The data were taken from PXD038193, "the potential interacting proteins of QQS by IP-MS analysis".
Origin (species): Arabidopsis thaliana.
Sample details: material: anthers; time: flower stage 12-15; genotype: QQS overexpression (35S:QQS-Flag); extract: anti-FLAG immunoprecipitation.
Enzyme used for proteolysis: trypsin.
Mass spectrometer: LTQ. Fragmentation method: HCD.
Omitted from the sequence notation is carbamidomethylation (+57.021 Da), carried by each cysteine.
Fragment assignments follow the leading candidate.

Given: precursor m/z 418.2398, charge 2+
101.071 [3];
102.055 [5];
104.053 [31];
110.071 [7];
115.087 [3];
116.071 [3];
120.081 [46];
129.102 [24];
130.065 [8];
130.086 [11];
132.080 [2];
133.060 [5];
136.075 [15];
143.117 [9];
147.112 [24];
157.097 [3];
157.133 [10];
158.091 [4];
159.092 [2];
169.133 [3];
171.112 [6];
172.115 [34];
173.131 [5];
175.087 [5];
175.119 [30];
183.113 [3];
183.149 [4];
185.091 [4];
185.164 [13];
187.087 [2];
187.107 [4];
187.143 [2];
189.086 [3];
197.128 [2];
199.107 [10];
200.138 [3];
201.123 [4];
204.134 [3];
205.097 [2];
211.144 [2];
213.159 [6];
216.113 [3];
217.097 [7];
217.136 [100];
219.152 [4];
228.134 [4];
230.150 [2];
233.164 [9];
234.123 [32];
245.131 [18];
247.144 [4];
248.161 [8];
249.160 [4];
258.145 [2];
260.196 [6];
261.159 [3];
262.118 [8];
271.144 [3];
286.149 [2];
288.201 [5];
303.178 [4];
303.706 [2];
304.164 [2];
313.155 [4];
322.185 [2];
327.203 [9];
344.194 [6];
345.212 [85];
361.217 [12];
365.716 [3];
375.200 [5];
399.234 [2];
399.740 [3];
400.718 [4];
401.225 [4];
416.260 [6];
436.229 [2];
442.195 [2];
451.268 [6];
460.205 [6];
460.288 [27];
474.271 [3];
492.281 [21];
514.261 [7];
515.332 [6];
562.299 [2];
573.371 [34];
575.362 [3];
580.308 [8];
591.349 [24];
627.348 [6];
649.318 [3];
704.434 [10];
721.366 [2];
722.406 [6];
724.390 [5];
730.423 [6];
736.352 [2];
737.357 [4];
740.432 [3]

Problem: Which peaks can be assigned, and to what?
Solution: 104.053 (Imm-M), 120.081 (Imm-F), 129.102 (y1-H2O), 130.086 (y1-NH3), 147.112 (y1), 171.112 (int PT-CO), 185.164 (int IV-CO), 199.107 (int PT), 213.159 (int IV), 217.136 (a2), 230.150 (y2-H2O), 245.131 (b2), 247.144 (int VF), 248.161 (y2), 327.203 (y3-H2O), 344.194 (int VFP), 345.212 (y3), 474.271 (y4-H2O), 492.281 (y4), 591.349 (y5), 704.434 (y6)

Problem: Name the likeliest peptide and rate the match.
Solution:
- MIVFPTK, probability 99%